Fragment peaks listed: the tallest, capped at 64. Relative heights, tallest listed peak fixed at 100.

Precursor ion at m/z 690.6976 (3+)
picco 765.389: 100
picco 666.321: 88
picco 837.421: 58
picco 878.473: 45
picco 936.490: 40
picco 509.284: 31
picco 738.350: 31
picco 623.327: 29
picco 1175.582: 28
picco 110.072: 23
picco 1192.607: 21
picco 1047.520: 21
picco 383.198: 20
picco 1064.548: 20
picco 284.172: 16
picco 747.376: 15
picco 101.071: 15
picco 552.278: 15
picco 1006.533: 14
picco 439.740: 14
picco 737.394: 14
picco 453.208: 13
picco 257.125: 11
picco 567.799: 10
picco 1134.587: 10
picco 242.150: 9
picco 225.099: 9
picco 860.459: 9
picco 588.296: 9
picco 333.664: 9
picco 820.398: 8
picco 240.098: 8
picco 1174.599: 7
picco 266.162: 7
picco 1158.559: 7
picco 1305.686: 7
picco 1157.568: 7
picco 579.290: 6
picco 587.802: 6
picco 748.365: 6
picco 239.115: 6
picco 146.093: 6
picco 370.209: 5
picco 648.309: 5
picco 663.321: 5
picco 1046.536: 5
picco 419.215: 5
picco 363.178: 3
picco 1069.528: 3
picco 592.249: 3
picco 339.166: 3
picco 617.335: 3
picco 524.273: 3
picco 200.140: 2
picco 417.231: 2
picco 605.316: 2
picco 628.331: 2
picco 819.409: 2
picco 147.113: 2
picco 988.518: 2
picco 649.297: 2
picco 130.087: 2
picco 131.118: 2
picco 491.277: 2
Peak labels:
y1 +K 147.113
y2 +H 284.172
y4 +PQ 509.284
y5 +N 623.327
y6 +D 738.350
y7 +V 837.421
y7^2+ 419.215
y8 +V 936.490
y9 +Q 1064.548
y10 +Q 1192.607
y11 +I 1305.686
b2 +HS 225.099
b4 +LD 453.208
b5 +V 552.278
b6 +N 666.321
b6^2+ 333.664
b7 +V 765.389
b7^2+ 383.198
b8 +I 878.473
b8^2+ 439.740
b9 +Q 1006.533
b10 +Q 1134.587
b10^2+ 567.799
b11^2+ +V 617.335
y1-NH3 130.087
y2-H2O 266.162
y7-H2O 819.409
y7-NH3 820.398
y9-H2O 1046.536
y9-NH3 1047.520
y10-H2O 1174.599
y10-NH3 1175.582
y10-H2O^2+ 587.802
y10-NH3^2+ 588.296
b6-H2O 648.309
b6-NH3 649.297
b7-H2O 747.376
b7-NH3 748.365
b8-H2O 860.459
b9-H2O 988.518
a7 737.394
internal IQ 242.150
internal QQ 257.125
internal PQH 363.178
internal IQQ 370.209
immonium Q 101.071
immonium H 110.072
Interpretation: HSLDVNVIQQVVDNPQHK
Match confidence: secure
Chemical formula: C89H144N28O29
Monoisotopic mass: 2069.0654 Da
Intensity explained: 92%
Bonds covered: 14 of 17
Protein match: BPI fold-containing family A member 2 (BPIFA2, Q96DR5)
Position in protein: 225-242
Neutral mass: 2069.071 Da
Stretches of unproven order: H1-S2, L3-D4, P15-Q16

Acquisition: Sample origin: Homo sapiens. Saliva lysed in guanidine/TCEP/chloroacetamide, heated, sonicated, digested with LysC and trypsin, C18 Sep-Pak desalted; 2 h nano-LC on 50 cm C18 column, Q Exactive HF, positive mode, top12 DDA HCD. Sample conditions: material: stimulated saliva; extract: LysC and trypsin digest; method: nano-LC C18 reversed phase, Q Exactive HF, top12 DDA HCD. The peptide ions were fragmented by HCD.